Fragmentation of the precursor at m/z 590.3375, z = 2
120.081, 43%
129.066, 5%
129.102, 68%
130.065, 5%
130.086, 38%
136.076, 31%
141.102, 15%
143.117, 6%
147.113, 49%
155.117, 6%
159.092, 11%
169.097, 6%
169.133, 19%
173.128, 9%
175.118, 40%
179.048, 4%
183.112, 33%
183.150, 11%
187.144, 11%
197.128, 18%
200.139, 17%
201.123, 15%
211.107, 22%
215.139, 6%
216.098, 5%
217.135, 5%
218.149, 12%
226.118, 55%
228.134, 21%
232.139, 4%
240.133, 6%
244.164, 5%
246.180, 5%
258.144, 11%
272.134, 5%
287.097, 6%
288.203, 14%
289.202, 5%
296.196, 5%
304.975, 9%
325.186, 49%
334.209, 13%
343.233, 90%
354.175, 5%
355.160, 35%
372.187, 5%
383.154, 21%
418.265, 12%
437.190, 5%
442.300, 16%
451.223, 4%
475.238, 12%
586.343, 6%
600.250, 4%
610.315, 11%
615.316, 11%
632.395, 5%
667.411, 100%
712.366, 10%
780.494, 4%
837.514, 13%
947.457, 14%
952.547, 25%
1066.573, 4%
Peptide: LNN(+0.98)GIPQVPVK (0.99)
Calculated mass: 1178.6659 Da
Precursor neutral mass: 1178.660 Da
Order not shown by the fragments: none
Peak identities: y1-H2O 129.102, y1-NH3 130.086, y1 147.113, a2 200.139, b2-NH3 211.107, b2 228.134, y2 246.180, int. NN(+0.98)G 287.097, int. VPV 296.196, int. PQV 325.186, y6++ 334.209, y3 343.233, b4-NH3 383.154, y4 442.300, b6 610.315, y6 667.411, y7 780.494, y8 837.514, y9 952.547, y10 1066.573

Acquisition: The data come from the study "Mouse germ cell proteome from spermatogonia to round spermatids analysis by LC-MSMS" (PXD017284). The analysed material came from Mus musculus. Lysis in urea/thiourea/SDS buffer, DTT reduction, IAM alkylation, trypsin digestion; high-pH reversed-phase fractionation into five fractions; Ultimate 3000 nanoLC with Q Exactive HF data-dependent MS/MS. The sample: material: male germ cells; fraction: fraction 3. Enzyme: trypsin. The peptide ions were fragmented by HCD; the mass spectrometer was Q Exactive HF.